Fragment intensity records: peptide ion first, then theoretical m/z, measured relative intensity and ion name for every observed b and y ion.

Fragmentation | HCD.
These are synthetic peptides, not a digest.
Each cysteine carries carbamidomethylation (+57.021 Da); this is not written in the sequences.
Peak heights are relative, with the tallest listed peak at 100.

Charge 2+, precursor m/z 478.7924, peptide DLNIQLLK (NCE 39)
147.113	96	y(1)+
229.118	57	b(2)+
260.197	72	y(2)+
343.161	44	b(3)+
373.281	73	y(3)+
456.245	9	b(4)+
501.340	55	y(4)+
614.424	42	y(5)+
697.388	2	b(6)+
728.466	100	y(6)+
841.551	14	y(7)+

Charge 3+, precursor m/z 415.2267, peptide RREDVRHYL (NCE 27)
132.102	8	y(1)+
157.108	4	b(2)++
221.630	9	b(3)++
279.143	100	b(4)++
295.165	16	y(2)+
313.210	4	b(2)+
344.200	28	y(5)++
406.728	26	b(6)++
432.224	11	y(3)+
475.257	17	b(7)++
556.789	4	b(8)++
557.279	42	b(4)+
588.325	5	y(4)+
687.394	45	y(5)+
802.421	4	y(6)+
931.463	2	y(7)+

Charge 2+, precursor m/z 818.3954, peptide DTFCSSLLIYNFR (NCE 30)
175.119	15	y(1)+
217.082	18	b(2)+
322.187	11	y(2)+
364.150	5	b(3)+
436.230	31	y(3)+
524.181	4	b(4)+
599.294	98	y(4)+
712.378	80	y(5)+
811.329	4	b(7)+
825.462	88	y(6)+
924.413	4	b(8)+
938.546	35	y(7)+
1025.578	55	y(8)+
1112.610	100	y(9)+
1272.641	55	y(10)+

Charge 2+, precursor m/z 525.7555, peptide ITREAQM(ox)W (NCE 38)
205.097	22	y(1)+
215.139	6	b(2)+
286.164	2	b(5)++
350.193	6	b(6)++
352.133	15	y(2)+
371.240	12	b(3)+
423.711	2	b(7)++
500.283	14	b(4)+
571.320	32	b(5)+
699.378	100	b(6)+
836.372	4	y(6)+
846.414	16	b(7)+
937.420	7	y(7)+

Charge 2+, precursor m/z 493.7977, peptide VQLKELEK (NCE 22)
147.113	25	y(1)+
228.134	67	b(2)+
276.155	5	y(2)+
341.218	11	b(3)+
380.234	2	y(6)++
389.239	7	y(3)+
420.745	2	b(7)++
444.263	37	y(7)++
469.313	2	b(4)+
518.282	9	y(4)+
598.356	7	b(5)+
646.377	25	y(5)+
711.440	5	b(6)+
759.461	100	y(6)+
840.483	20	b(7)+
887.520	6	y(7)+

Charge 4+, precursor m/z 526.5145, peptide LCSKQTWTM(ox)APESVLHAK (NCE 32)
147.113	36	y(1)+
178.108	4	y(3)++
218.150	25	y(2)+
234.650	6	y(4)++
245.128	6	b(4)++
274.122	42	b(2)+
284.184	4	y(5)++
327.700	11	y(6)++
355.209	45	y(3)+
361.154	5	b(3)+
440.748	99	y(8)++
452.721	10	b(7)++
468.293	65	y(4)+
476.267	18	y(9)++
489.249	10	b(4)+
496.250	3	y(13)+++
503.245	13	b(8)++
549.784	7	y(10)++
567.361	25	y(5)+
576.762	16	b(9)++
612.281	18	b(10)++
617.308	11	b(5)+
652.982	4	b(17)+++
654.393	89	y(6)+
663.989	6	y(17)+++
693.348	12	y(12)++
718.355	23	b(6)+
743.872	4	y(13)++
783.436	35	y(7)+
880.489	100	y(8)+
904.435	11	b(7)+
951.526	27	y(9)+
1098.561	6	y(10)+
1152.518	4	b(9)+
1223.555	5	b(10)+

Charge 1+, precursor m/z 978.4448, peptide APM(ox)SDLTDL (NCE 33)
169.097	29	b(2)+
316.133	12	b(3)+
403.165	21	b(4)+
518.192	100	b(5)+
631.276	40	b(6)+
732.323	12	b(7)+
847.350	19	b(8)+
907.408	21	y(8)+

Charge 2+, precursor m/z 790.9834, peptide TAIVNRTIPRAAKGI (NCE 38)
173.092	74	b(2)+
286.176	65	b(3)+
317.218	29	y(3)+
385.245	7	b(4)+
388.255	7	y(4)+
459.293	8	y(5)+
541.843	10	y(10)++
561.841	33	b(10)++
597.359	6	b(11)++
598.865	7	y(11)++
615.394	6	y(6)+
632.878	5	b(12)++
648.399	14	y(12)++
655.389	17	b(6)+
696.925	41	b(13)++
704.941	7	y(13)++
712.446	100	y(7)+
725.436	14	b(14)++
740.460	10	y(14)++
756.436	17	b(7)+
825.531	34	y(8)+
869.520	56	b(8)+
926.578	49	y(9)+
966.573	6	b(9)+
1264.748	7	b(12)+

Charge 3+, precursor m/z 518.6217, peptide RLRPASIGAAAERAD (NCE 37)
134.045	15	y(1)+
205.082	18	y(2)+
213.650	23	b(3)++
270.192	4	b(2)+
281.135	3	y(5)++
297.695	8	b(5)++
316.654	4	y(6)++
341.211	23	b(6)++
352.172	2	y(7)++
361.183	30	y(3)+
380.683	1	y(8)++
397.753	8	b(7)++
426.264	12	b(8)++
461.783	31	b(9)++
490.226	20	y(4)+
497.301	63	b(10)++
532.820	67	b(11)++
561.263	55	y(5)+
594.383	2	b(5)+
597.341	62	b(12)++
632.300	61	y(6)+
642.836	5	y(13)++
699.378	11	y(14)++
703.337	26	y(7)+
760.358	100	y(8)+
873.442	13	y(9)+
960.474	9	y(10)+
1031.512	2	y(11)+
1064.632	1	b(11)+
1128.564	13	y(12)+

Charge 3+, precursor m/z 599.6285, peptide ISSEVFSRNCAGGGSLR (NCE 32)
175.119	6	y(1)+
201.123	14	b(2)+
288.155	1	b(3)+
288.203	1	y(2)+
417.198	2	b(4)+
432.257	1	y(4)+
489.278	3	y(5)+
516.266	1	b(5)+
524.259	5	y(10)++
546.299	14	y(6)+
567.775	18	y(11)++
617.337	5	y(7)+
641.309	62	y(12)++
683.314	1	b(13)++
690.844	43	y(13)++
755.365	21	y(14)++
777.367	2	y(8)+
798.881	85	y(15)++
842.397	100	y(16)++
891.410	4	y(9)+
1020.511	1	b(9)+
1509.675	1	b(15)+

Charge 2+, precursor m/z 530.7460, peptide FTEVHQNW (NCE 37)
205.097	61	y(1)+
249.123	54	b(2)+
307.650	1	b(5)++
319.140	14	y(2)+
378.166	20	b(3)+
447.199	23	y(3)+
584.258	100	y(4)+
614.293	23	b(5)+
683.326	26	y(5)+
742.352	14	b(6)+
812.369	32	y(6)+
856.395	6	b(7)+
913.416	30	y(7)+